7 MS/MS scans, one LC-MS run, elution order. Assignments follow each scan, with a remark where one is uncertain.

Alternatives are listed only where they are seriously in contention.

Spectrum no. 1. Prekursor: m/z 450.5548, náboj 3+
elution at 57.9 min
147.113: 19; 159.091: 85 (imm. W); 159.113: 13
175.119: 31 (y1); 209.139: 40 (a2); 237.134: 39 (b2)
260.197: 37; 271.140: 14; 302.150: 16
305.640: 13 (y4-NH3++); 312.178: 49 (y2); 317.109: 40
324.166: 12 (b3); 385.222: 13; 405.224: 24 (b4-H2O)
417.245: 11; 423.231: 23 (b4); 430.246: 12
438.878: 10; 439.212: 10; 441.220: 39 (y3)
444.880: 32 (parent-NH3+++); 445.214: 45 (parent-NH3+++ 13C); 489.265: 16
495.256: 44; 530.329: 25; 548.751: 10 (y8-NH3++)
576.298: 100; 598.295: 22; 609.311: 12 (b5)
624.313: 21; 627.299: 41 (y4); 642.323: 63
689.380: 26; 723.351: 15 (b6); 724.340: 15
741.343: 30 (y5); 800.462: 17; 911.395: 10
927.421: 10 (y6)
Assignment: HVSVWNWEHR
Assignment confidence: very strong
Modifications: none
Chemical formula: C62H84N20O15
Matched intensity: 50%
Bond coverage: 8 of 9
Measured neutral mass: 1348.643 Da
Cleavage: one end was not made by the enzyme
Order taken from the database: H1-V2

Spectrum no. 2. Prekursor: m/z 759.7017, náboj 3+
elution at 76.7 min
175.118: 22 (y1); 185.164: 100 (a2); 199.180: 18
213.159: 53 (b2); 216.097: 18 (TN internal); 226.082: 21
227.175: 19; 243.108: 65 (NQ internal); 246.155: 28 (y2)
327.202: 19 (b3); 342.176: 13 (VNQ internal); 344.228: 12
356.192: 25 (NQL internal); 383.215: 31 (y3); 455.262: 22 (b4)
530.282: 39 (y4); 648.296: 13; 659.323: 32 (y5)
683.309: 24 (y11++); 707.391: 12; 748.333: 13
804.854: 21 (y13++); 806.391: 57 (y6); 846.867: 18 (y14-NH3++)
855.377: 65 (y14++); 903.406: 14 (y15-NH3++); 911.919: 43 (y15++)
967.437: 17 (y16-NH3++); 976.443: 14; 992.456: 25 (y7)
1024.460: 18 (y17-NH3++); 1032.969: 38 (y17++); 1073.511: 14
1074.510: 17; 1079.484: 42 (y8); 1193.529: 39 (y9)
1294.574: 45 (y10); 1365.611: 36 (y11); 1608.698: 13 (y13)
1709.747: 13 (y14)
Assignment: IVNQLTNEATNSE(+57.02)FEFHAR
Assignment confidence: moderate
Measured neutral mass: 2276.083 Da

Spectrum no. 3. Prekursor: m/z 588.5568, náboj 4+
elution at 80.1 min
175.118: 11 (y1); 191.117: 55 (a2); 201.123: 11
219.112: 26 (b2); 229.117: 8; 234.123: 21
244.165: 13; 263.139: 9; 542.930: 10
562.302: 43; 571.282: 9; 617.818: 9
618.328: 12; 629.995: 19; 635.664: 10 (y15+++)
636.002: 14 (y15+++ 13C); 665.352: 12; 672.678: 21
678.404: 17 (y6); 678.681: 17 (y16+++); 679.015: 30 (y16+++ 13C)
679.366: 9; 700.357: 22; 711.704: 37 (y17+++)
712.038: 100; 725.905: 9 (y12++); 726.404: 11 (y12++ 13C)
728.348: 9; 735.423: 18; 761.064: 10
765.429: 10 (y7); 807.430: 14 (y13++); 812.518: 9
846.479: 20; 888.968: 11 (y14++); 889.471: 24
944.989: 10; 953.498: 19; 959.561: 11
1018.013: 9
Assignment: AFVEQYYHILH(+57.02)QSPGLVHR
Assignment confidence: very weak
Other contenders: AFVEQYYH(+57.02)ILHQSPGLVHR [very weak]
Measured neutral mass: 2350.198 Da

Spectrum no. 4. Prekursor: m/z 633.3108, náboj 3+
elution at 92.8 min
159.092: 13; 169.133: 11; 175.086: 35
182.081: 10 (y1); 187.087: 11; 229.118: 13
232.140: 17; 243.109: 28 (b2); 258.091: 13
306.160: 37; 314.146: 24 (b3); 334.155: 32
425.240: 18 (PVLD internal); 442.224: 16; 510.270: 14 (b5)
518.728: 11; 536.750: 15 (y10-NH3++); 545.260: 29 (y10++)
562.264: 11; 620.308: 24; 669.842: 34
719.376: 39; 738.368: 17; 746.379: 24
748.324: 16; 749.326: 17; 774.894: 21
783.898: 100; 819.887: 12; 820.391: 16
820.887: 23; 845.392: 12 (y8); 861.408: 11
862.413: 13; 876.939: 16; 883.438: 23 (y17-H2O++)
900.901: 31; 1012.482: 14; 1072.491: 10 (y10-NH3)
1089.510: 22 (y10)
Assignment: NQAPVLDAPFANHLGNGY
Assignment confidence: strong
Modifications: none
Chemical formula: C85H124N24O26
Matched intensity: 24%
Bond coverage: 6 of 17
Measured neutral mass: 1896.911 Da
Cleavage: one end was not made by the enzyme
Order taken from the database: N1-Q2, P4-V5, L6-A8, P9-F10, A11-G17

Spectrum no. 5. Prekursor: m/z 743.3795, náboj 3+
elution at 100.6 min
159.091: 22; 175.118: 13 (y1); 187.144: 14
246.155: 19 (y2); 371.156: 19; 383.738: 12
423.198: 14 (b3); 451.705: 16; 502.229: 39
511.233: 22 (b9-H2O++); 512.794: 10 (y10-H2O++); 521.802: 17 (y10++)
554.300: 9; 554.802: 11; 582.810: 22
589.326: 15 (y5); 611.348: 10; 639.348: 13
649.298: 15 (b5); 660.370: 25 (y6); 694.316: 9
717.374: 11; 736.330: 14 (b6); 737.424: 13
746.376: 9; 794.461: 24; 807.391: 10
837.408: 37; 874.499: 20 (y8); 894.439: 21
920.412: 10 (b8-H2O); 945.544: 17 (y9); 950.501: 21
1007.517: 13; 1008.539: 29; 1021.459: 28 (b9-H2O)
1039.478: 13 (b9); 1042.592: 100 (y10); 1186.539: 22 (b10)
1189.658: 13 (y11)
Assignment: H(+57.02)LDPESTTTFPATLAELTAR
Assignment confidence: weak
Other contenders: (+57.02)-HLDPESTTTFPATLAELTAR [very weak]; HLD(+57.02)PESTTTFPATLAELTAR [very weak]
Measured neutral mass: 2227.117 Da

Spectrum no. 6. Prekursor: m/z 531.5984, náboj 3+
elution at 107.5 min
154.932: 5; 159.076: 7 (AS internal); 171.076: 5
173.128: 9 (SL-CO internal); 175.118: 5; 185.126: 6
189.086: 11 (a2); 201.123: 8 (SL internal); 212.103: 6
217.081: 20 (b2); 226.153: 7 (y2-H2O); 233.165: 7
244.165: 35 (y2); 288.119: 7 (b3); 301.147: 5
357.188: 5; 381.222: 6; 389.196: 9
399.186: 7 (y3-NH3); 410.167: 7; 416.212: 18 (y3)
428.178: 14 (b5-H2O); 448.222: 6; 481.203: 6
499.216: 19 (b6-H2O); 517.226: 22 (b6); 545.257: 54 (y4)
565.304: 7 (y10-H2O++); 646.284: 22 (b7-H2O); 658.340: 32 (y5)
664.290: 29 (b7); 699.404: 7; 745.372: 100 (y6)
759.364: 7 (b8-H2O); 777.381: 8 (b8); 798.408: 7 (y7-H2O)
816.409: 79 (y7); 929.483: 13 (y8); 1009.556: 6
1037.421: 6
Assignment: TDAASAFLASLED(+57.02)PK
Assignment confidence: moderate
Measured neutral mass: 1591.773 Da

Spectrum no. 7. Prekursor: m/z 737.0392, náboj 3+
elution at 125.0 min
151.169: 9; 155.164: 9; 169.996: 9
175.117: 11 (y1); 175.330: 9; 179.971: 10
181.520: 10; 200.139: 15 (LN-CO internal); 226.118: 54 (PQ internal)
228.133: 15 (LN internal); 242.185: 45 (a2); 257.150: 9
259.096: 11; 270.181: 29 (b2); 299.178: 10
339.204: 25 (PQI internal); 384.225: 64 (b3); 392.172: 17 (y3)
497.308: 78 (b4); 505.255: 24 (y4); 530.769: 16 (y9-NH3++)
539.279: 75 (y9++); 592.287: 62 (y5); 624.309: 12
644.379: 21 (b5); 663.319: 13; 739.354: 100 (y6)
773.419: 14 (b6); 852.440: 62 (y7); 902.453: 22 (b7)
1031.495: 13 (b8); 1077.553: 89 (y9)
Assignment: (+57.02)-VLNIFEEETPQIFSLC(+57.02)GR
Assignment confidence: moderate
Measured neutral mass: 2208.096 Da

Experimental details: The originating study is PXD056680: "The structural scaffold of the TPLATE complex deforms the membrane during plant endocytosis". Organism(s): Arabidopsis thaliana. Peptides were generated by digestion with trypsin.